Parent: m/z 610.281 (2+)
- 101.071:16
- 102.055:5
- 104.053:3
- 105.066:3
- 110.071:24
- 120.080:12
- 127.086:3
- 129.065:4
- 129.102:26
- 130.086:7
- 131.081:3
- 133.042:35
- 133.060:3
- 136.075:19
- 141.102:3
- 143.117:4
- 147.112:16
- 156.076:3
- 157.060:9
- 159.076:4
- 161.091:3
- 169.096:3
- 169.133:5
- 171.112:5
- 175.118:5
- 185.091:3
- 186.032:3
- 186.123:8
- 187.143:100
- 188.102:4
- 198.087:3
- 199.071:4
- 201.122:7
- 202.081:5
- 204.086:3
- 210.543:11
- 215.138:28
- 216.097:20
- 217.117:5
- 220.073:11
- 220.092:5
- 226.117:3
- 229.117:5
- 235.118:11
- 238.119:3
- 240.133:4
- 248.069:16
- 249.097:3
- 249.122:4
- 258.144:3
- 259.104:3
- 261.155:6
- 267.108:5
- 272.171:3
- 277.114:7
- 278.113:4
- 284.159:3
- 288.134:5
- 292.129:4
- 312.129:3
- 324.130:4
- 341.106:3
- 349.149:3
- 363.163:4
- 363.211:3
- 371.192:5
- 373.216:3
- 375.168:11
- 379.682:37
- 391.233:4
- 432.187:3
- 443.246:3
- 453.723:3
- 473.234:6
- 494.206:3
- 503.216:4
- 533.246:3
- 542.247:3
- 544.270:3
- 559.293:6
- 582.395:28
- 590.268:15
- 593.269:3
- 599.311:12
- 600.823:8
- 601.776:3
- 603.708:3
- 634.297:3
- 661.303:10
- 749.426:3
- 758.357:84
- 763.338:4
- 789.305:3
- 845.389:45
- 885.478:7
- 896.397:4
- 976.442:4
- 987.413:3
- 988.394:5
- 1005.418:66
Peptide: TIC(cam)SPAGC(cam)RPT
Assignment confidence: 99%
Calculated monoisotopic mass: 1218.5485 Da
Cleavages seen: 8 of 10
Ions assigned:
y2: 217.12
y3: 373.22
y4: 533.25
y5: 590.27
y6: 661.30
y7: 758.36
y7^2: 379.68
y8: 845.39
y9: 1005.42
y9^2: 503.22
b2: 215.14
b3: 375.17
y1-H2O: 102.06
y9-H2O: 987.41
y9-NH3: 988.39
y9-H2O^2: 494.21
a2: 187.14
int(AG-CO): 101.07
int(AG): 129.07
int(PA-CO): 141.10
int(PA): 169.10
int(SP): 185.09
int(C(cam)S-CO): 220.07
int(PAG): 226.12
int(C(cam)S): 248.07
int(PAGC(cam)R): 542.25
immonium C(cam): 133.04

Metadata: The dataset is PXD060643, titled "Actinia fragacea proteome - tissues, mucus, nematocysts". Origin (species): Actinia fragacea. Sample conditions: extract: SDT buffer protein extract, trypsin digest. The proteins were cleaved with trypsin. MS/MS acquired on Q Exactive HF.